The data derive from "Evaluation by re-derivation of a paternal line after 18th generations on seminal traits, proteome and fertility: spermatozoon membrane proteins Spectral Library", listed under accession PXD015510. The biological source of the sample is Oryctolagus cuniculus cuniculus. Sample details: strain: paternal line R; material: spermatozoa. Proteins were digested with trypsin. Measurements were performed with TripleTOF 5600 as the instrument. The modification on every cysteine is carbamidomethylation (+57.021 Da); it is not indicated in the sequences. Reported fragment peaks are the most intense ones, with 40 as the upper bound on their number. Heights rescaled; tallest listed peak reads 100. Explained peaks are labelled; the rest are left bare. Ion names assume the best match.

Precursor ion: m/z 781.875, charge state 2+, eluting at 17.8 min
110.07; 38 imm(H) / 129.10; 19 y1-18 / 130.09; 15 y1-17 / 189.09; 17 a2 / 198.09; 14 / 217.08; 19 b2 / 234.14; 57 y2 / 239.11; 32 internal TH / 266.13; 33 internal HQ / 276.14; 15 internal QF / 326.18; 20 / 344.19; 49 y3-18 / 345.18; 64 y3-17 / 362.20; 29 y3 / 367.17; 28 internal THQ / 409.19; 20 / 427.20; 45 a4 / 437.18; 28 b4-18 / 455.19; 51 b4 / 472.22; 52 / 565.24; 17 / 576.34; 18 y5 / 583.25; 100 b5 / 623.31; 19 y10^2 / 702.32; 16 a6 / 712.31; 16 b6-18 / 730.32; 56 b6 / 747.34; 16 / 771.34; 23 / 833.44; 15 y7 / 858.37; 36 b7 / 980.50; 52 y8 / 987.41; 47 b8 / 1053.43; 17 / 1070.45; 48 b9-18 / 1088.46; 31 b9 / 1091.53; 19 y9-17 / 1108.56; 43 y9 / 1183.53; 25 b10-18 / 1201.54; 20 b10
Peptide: SETHQFQETIQSK, confident, 99%
PTMs: none; Matched intensity: 86%; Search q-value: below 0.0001; Order not fixed by the main ion series: S1-E2, S12-K13